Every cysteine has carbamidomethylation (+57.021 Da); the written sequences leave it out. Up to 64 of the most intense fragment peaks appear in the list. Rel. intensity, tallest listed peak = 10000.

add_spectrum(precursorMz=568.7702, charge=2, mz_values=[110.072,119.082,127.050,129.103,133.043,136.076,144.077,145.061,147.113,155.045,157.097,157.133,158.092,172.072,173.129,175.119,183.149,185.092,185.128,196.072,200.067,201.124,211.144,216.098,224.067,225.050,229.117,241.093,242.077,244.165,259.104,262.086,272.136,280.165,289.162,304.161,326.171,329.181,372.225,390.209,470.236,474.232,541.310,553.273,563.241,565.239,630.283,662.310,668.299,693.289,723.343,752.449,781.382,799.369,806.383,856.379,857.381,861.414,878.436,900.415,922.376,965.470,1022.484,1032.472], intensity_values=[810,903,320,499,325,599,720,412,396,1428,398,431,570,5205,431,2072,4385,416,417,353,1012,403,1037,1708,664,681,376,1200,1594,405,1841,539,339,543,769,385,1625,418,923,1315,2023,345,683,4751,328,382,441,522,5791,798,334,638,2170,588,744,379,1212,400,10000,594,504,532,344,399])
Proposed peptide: NGSPIDYTGGR - high
Modifications: none | Elemental formula: C47H73N15O18 | Calculated monoisotopic mass: 1135.5258 Da | Precursor error: +0.0 ppm | Cleavages seen: 9 of 10 | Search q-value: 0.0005 | Residues whose order the peaks leave open: none
Fragment ions:
| m/z | ion |
|---|---|
| 175.119 | y1 +R |
| 289.162 | y3 +GG |
| 390.209 | y4 +T |
| 553.273 | y5 +Y |
| 668.299 | y6 +D |
| 781.382 | y7 +I |
| 878.436 | y8 +P |
| 965.470 | y9 +S |
| 1022.484 | y10 +G |
| 172.072 | b2 +NG |
| 259.104 | b3 +S |
| 158.092 | y1-NH3 |
| 272.136 | y3-NH3 |
| 861.414 | y8-NH3 |
| 474.232 | y9-H2O^2 |
| 155.045 | b2-NH3 |
| 241.093 | b3-H2O |
| 242.077 | b3-NH3 |
| 144.077 | a2 |
| 127.050 | internal-GS-H2O |
| 145.061 | internal-GS |
| 157.097 | internal-SP-CO |
| 183.149 | internal-PI-CO |
| 185.092 | internal-SP |
| 201.124 | internal-ID-CO |
| 211.144 | internal-PI |
| 216.098 | internal-TGG |
| 229.117 | internal-ID |
| 326.171 | internal-PID |
| 136.076 | imm(Y) |

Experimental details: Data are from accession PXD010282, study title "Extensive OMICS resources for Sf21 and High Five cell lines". Species in the dataset: Spodoptera frugiperda and Trichoplusia ni. Recorded for this sample: strain: Sf21; material: cells; extract: tryptic peptides, high pH reversed-phase prefractionated; method: MaxQuant Andromeda peak list, HCD FTMS. Peptides were generated by digestion with trypsin. Multiply charged fragments may be listed at their singly charged m/z, since the data were charge-deconvoluted.